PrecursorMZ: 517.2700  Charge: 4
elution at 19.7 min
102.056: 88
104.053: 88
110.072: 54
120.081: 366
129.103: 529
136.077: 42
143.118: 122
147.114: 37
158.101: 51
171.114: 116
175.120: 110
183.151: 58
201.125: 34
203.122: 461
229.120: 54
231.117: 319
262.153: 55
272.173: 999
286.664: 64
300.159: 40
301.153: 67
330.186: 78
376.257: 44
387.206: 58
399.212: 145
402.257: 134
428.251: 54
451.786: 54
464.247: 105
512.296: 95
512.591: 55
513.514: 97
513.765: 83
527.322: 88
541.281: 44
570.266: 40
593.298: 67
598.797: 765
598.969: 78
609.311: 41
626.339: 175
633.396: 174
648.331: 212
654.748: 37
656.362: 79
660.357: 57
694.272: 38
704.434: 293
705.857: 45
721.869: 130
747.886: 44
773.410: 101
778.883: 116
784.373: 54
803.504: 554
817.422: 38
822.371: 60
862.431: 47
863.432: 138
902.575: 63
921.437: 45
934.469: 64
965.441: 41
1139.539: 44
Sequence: KVEAVEFAVKYDDGKDPR
P(correct): 90%
Mods: none
Molecular formula: C92H144N24O30
Calculated mass: 2065.0480 Da
Error: +1.4 ppm
Share of listed intensity explained: 27%
Precursor neutral mass: 2065.051 Da
Stretches of unproven order: K1-A4, F7-K10, Y11-D13, G14-K15
Peaks accounted for: 102.056 imm. E; 120.081 imm. F; 136.077 imm. Y; 175.120 y1; 272.173 y2; 286.664 y5++; 300.159 internal VEA; 301.153 internal DGK; 387.206 y3; 428.251 b4; 527.322 b5; 598.969 b16+++; 656.362 b6; 705.857 y12++; 747.886 b13++; 784.373 y7-H2O; 965.441 y8
Likely also present: RPPGREAYPGDVFNLHSR (4+, m/z 517.77): 262.153 y2; 399.212 y3; 512.296 y4; 626.339 y5; 773.410 y6

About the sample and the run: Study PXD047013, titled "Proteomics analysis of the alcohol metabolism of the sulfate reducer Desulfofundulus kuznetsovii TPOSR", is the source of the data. The sample derives from Desulfofundulus sp. TPOSR. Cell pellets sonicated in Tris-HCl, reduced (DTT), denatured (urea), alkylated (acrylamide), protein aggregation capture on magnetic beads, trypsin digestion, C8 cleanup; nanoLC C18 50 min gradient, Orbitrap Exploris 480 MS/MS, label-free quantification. Sample conditions: strain: TPOSR (DSM 110707); genome: GCF_011393055.1; material: cells; treatment: lactate (20 mM) as electron donor; time: mid-exponential phase. The proteins had been digested by trypsin. These are HCD spectra acquired on Orbitrap Exploris 480.